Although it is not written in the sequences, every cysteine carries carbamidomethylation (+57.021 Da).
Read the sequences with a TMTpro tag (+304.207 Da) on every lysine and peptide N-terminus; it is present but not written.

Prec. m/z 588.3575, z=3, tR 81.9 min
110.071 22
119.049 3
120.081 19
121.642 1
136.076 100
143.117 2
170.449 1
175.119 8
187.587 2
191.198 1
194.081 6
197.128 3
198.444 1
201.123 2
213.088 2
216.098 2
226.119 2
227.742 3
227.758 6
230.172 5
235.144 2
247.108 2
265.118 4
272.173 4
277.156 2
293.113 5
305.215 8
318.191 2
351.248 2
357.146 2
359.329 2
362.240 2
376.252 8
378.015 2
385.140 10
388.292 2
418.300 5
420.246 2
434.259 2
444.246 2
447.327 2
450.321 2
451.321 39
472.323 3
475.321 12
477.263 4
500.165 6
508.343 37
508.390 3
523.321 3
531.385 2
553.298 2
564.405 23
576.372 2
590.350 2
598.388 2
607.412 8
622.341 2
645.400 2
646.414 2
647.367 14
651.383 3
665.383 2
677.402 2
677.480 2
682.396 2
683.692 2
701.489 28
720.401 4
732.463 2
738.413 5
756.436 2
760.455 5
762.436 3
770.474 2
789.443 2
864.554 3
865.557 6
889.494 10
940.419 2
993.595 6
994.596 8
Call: AVLLYEYVGK [secure, 99%]
Mods: only the fixed ones
Elemental formula: C72[13C]14H137N13[15N]4O21
Monoisotopic mass: 1762.0526 Da
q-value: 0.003
Protein match: Protein NATD1 (NATD1, Q8N6N6)
Location: 41-50
Taxon: Homo sapiens
Measured neutral mass: 1762.051 Da
Assigned peaks: 136.076 [Imm-Y] | 265.118 [int. YE-CO] | 277.156 [int. LY] | 293.113 [int. YE] | 305.215 [intact tag] | 376.252 [b1] | 447.327 [a2] | 451.321 [y1] | 475.321 [b2] | 508.343 [y2] | 607.412 [y3] | 701.489 [b4] | 770.474 [y4] | 864.554 [b5] | 993.595 [b6]

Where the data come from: Sample species: Homo sapiens. Recorded for this sample: material: cells. Cleaved with trypsin. Fragmentation was done with HCD.